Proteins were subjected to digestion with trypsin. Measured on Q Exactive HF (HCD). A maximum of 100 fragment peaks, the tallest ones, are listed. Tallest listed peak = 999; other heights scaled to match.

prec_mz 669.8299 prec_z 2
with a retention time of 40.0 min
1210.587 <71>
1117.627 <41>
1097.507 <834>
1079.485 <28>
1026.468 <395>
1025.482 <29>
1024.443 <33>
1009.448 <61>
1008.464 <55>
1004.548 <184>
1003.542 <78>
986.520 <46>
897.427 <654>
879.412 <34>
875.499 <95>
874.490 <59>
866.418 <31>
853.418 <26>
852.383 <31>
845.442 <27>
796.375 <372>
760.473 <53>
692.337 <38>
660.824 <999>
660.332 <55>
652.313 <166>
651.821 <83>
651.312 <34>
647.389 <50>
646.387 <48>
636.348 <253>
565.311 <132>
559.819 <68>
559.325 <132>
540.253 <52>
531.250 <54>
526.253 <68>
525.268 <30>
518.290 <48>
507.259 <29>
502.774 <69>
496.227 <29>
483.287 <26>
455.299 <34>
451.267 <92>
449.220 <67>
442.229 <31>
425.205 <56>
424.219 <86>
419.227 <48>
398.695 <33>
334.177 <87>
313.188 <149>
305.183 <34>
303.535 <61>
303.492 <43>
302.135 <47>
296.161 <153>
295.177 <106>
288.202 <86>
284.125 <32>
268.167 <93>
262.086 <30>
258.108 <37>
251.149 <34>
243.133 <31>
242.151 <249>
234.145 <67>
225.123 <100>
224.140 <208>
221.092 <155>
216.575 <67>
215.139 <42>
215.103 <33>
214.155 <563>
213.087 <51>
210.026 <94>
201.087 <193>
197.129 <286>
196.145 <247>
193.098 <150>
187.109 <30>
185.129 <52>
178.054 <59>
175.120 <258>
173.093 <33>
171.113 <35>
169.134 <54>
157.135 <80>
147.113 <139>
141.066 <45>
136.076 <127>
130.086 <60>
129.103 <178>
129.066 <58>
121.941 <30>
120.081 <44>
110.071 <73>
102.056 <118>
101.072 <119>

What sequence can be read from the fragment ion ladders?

The precursor is at m/z 669.8299, its charge is 2+, and its neutral mass is 1337.645 Da.

Series: y; read from: C-terminus; start: water plus a proton (19.018):
y1 175.120: +156.102 = R
y2 288.202: +113.082 = L/I
y3 451.267: +163.065 = Y
y4 565.311: +114.044 = N
y5 636.348: +71.037 = A
y6 796.375: +160.027 = C(+57.02)
y7 897.427: +101.052 = T
y8 1026.468: +129.041 = E
y9 1097.507: +71.039 = A
y10 1210.587: +113.080 = L/I
Taking the last y ion from MH+ leaves 128.07 = Q

b series, N-terminal residue first, counted from a proton (1.007):
b2 242.151: +241.144 = possibly L/I + Q (order not shown)
b3 313.188: +71.037 = A
b4 442.229: +129.041 = E

Matched to QLAETC[Carbamidomethyl]ANYLR, 1337.640 Da calc. The steps do not tell L from I, so the letters chosen there are not shown by the ladders.

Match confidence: very high
Explained peaks:
101.072	a1
102.056	E immonium
136.076	Y immonium
157.135	int(LA-CO)
173.093	int(AE-CO)
175.120	y1
185.129	int(LA)
201.087	int(AE)
214.155	a2
224.140	b2-H2O
225.123	b2-NH3
242.151	b2
262.086	int(TC[Carbamidomethyl])
284.125	int(AET-H2O)
288.202	y2
295.177	b3-H2O
296.161	b3-NH3
302.135	int(AET)
313.188	b3
398.695	y6^2
424.219	b4-H2O
425.205	b4-NH3
442.229	b4
449.220	y7^2
451.267	y3
525.268	b5-H2O
526.253	b5-NH3
540.253	y9-H2O^2
565.311	y4
636.348	y5
660.824	precursor-H2O^2
796.375	y6
879.412	y7-H2O
897.427	y7
1008.464	y8-H2O
1009.448	y8-NH3
1026.468	y8
1079.485	y9-H2O
1097.507	y9
1210.587	y10